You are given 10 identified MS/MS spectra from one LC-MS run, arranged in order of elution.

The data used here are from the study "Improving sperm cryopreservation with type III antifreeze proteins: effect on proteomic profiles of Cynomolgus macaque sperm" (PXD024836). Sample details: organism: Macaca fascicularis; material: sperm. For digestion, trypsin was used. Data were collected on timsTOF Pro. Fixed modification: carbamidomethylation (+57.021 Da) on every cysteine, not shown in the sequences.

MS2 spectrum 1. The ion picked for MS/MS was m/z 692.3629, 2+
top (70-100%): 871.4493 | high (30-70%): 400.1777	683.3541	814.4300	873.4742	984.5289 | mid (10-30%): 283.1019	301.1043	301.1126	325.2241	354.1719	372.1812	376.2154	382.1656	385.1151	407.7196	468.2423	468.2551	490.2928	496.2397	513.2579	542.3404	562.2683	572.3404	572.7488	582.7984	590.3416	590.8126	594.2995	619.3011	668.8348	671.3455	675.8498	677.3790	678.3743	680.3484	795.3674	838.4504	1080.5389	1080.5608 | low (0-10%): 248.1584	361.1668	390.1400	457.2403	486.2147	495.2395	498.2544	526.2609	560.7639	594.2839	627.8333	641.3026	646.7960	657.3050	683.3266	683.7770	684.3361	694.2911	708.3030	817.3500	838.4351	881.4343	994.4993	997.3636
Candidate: EGNVLGHSTIAGTK
Probability: 0.99
Close rivals: nothing close
Elemental formula: C58H98N18O21
Neutral mass: 1382.711 Da
Fragment annotation: 871.4493 (y9) | 683.3541 (p-18^2) | 814.4300 (y8) | 984.5289 (y10) | 400.1777 (b4) | 372.1812 (a4) | 354.1719 (b7^2) | 590.3416 (y6) | 376.2154 (y4) | 619.3011 (b13^2) | 513.2579 (b5) | 283.1019 (b3-18) | 496.2397 (b5-17) | 677.3790 (y7) | 590.8126 (y12-17^2) | 301.1126 (b3) | 407.7196 (y8^2) | 572.3404 (y6-18) | 382.1656 (b4-18) | 627.8333 (y13^2) | 248.1584 (y2) | 495.2395 (b5-18)

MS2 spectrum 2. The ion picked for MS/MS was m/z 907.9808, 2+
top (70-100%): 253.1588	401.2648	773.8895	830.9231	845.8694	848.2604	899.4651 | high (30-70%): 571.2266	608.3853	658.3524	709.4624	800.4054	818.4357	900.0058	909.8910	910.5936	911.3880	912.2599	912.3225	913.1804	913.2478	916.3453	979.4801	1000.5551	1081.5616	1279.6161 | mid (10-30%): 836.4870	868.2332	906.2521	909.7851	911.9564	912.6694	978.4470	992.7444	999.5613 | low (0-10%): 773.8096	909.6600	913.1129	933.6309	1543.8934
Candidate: LRPVAAEVYGTEEKPR
Probability: 0.90
Close rivals: nothing close
Elemental formula: C80H131N23O25
Neutral mass: 1813.947 Da
Fragment annotation: 899.4651 (p-17^2) | 658.3524 (y5) | 608.3853 (b6) | 979.4801 (y8) | 836.4870 (b8) | 999.5613 (b9)

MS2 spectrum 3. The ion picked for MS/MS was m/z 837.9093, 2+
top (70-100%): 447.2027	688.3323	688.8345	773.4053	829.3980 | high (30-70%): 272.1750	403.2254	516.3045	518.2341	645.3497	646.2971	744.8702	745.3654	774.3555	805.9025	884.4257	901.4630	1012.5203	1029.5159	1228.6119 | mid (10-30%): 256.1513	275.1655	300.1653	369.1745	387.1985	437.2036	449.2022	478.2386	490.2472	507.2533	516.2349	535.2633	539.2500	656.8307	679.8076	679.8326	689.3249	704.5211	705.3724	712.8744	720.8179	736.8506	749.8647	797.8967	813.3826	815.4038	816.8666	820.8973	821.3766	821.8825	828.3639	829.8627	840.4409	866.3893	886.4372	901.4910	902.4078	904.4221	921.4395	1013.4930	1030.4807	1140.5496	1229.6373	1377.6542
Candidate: WLM[Oxidation]AQQQQELQQK
Probability: 0.99
Close rivals: nothing close
Elemental formula: C72H115N21O23S
Neutral mass: 1673.804 Da
Fragment annotation: 688.8345 (y11^2 13C) | 447.2027 (b3) | 829.3980 (p-17^2) | 688.3323 (y11^2) | 773.4053 (y6) | 516.3045 (y4) | 645.3497 (y5) | 1029.5159 (y8) | 901.4630 (y7) | 1228.6119 (y10) | 403.2254 (y3) | 646.2971 (b5) | 774.3555 (b6) | 272.1750 (a2) | 884.4257 (y7-17) | 745.3654 (y12^2 13C) | 744.8702 (y12^2) | 1012.5203 (y8-17) | 518.2341 (b4) | 300.1653 (b2) | 712.8744 (y12-64^2) | 1140.5496 (y9-17) | 902.4078 (b7) | 1030.4807 (b8) | 275.1655 (y2) | 679.8326 (y11-17^2)

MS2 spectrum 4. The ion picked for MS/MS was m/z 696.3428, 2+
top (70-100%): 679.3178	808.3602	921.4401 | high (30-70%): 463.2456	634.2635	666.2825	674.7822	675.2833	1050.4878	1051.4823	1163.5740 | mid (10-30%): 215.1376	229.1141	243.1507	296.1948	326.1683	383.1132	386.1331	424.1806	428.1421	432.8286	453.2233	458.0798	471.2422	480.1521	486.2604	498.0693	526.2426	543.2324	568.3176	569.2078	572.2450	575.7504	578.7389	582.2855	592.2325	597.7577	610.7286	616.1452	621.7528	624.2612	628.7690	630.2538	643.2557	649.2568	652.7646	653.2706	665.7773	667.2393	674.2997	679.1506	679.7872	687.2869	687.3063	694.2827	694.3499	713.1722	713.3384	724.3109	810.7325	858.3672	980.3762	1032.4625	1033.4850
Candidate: EVIELESETTNK
Probability: 0.99
Close rivals: nothing close
Elemental formula: C58H98N14O25
Neutral mass: 1390.671 Da
Fragment annotation: 921.4401 (y8) | 808.3602 (y7) | 679.3178 (y6) | 1051.4823 (y9 13C) | 1163.5740 (y10) | 1050.4878 (y9) | 463.2456 (y4) | 582.2855 (y10^2) | 471.2422 (b4) | 453.2233 (b4-18) | 229.1141 (b2) | 1032.4625 (y9-18)

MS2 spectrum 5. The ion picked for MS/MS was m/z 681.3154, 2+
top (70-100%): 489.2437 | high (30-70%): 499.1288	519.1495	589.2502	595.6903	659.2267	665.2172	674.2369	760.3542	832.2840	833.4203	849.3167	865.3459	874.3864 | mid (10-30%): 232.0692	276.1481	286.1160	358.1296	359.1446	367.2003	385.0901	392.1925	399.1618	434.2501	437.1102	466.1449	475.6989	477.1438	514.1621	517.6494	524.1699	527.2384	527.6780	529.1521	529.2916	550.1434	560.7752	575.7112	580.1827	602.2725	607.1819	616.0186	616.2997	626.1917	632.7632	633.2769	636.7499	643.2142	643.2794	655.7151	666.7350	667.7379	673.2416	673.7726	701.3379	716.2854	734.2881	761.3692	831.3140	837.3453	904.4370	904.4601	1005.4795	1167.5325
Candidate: HGYMIVGDPMGGK
Probability: 0.90
Close rivals: nothing close
Elemental formula: C59H92N16O17S2
Neutral mass: 1360.616 Da
Fragment annotation: 489.2437 (y5) | 760.3542 (y8) | 392.1925 (y4) | 643.2794 (y7-18) | 1167.5325 (y11) | 602.2725 (b5) | 701.3379 (b6)

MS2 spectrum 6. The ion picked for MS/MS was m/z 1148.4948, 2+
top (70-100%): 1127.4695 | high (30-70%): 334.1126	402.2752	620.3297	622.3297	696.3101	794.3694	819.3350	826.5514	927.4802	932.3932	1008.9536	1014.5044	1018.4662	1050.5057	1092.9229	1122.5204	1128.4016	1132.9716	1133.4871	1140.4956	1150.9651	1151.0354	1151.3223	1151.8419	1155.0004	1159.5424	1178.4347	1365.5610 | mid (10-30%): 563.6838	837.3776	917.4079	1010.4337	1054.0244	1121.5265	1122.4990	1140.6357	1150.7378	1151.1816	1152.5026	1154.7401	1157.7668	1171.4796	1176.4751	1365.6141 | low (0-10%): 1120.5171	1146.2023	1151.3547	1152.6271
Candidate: TCHFCLLEDPSVGCISGSEK
Probability: 0.90
Close rivals: nothing close
Elemental formula: C95H150N26O34S3
Neutral mass: 2294.975 Da
Fragment annotation: 620.3297 (y6) | 1008.9536 (y18-18^2) | 819.3350 (b6) | 932.3932 (b7) | 837.3776 (y8) | 1176.4751 (b9) | 1120.5171 (y11)

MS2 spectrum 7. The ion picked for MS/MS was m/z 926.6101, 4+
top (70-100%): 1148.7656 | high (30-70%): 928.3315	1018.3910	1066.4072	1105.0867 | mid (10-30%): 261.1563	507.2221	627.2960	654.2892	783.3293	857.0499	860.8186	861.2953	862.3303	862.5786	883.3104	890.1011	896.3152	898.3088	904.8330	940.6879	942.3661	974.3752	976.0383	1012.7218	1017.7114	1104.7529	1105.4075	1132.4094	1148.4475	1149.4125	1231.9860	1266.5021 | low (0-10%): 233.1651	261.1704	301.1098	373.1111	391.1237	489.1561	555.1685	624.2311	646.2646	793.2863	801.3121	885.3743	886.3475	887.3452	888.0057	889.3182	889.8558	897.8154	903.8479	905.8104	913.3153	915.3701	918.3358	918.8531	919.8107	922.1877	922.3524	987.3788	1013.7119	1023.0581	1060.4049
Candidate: FLMDFETCEASIECSGHGICNNFNHCHCEK
Probability: 0.90
Close rivals: nothing close
Elemental formula: C152H223N45O52S6
Neutral mass: 3702.411 Da
Fragment annotation: 1105.0867 (y27^3 13C) | 1066.4072 (y26^3) | 940.6879 (y23^3) | 783.3293 (b6) | 654.2892 (b5) | 1104.7529 (y27^3) | 261.1563 (b2) | 974.3752 (y24^3) | 507.2221 (b4) | 942.3661 (y15^2) | 922.3524 (p-17^4) | 391.1237 (ETC internal) | 233.1651 (a2) | 887.3452 (y22^3) | 373.1111 (ETC-18 internal)

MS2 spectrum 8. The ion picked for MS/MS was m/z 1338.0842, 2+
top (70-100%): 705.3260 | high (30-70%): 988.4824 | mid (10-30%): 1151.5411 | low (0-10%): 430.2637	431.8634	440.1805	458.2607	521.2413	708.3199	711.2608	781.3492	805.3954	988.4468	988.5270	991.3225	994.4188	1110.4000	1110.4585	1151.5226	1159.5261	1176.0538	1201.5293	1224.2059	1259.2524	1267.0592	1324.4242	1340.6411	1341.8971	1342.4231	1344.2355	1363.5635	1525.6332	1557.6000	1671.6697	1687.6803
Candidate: GSSLIYCEANNEWYPSVPSCVSR
Probability: 0.90
Close rivals: nothing close
Elemental formula: C115H171N31O39S2
Neutral mass: 2674.154 Da
Fragment annotation: 705.3260 (y6) | 988.4824 (y9) | 1151.5411 (y10) | 521.2413 (y4) | 458.2607 (b5) | 1687.6803 (b14) | 430.2637 (a5) | 781.3492 (b7)

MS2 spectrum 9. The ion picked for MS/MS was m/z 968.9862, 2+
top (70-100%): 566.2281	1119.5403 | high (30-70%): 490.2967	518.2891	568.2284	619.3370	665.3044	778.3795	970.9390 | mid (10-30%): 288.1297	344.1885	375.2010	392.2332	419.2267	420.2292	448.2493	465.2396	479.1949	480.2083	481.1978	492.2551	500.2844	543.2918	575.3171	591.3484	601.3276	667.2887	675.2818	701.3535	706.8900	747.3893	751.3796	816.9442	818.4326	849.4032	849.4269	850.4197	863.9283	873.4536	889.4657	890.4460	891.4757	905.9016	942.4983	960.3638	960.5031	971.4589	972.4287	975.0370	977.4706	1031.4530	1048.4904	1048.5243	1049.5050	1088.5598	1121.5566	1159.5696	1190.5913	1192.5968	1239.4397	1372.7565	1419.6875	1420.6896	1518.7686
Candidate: GTFLVTQAAAQALVSSGCR
Probability: 0.99
Close rivals: nothing close
Elemental formula: C82H137N25O27S
Neutral mass: 1935.958 Da
Fragment annotation: 566.2281 (y5) | 1119.5403 (y11) | 778.3795 (y7) | 665.3044 (y6) | 518.2891 (b5) | 619.3370 (b6) | 490.2967 (a5) | 960.5031 (b10) | 977.4706 (y9) | 818.4326 (b8) | 849.4269 (y8) | 1190.5913 (y12) | 889.4657 (b9) | 1420.6896 (y14 13C) | 1088.5598 (b11) | 747.3893 (b7) | 1518.7686 (y15) | 288.1297 (b3-18) | 1048.5243 (y10) | 500.2844 (b5-18) | 419.2267 (b4) | 701.3535 (y14-18^2) | 601.3276 (b6-18) | 1419.6875 (y14) | 479.1949 (y4) | 942.4983 (b10-18) | 751.3796 (y15-17^2)

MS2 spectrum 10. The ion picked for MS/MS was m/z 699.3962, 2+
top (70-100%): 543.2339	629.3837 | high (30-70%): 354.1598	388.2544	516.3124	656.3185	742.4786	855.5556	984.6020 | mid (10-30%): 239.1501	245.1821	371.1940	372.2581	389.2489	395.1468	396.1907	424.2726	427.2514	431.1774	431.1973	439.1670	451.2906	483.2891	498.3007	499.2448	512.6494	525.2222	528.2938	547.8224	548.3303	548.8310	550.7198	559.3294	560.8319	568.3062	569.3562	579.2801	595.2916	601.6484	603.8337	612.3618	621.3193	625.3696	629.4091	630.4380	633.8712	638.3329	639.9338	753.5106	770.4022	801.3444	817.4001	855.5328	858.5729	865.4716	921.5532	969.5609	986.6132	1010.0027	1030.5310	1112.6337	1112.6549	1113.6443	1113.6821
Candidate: [Acetyl]-AATQELLLQLQK
Probability: 0.99
Close rivals: nothing close
Elemental formula: C62H108N16O20
Neutral mass: 1396.778 Da
Fragment annotation: 543.2339 (b5) | 742.4786 (y6) | 516.3124 (y4) | 855.5556 (y7) | 388.2544 (y3) | 984.6020 (y8) | 656.3185 (b6) | 548.8310 (y9-17^2 13C) | 548.3303 (y9-17^2) | 498.3007 (y4-18) | 612.3618 (y5-17) | 629.4091 (y5) | 633.8712 (y11-18^2) | 483.2891 (LQLQ internal) | 865.4716 (b8-17) | 547.8224 (y9-18^2) | 396.1907 (b4-18) | 1112.6549 (y9) | 525.2222 (b5-18)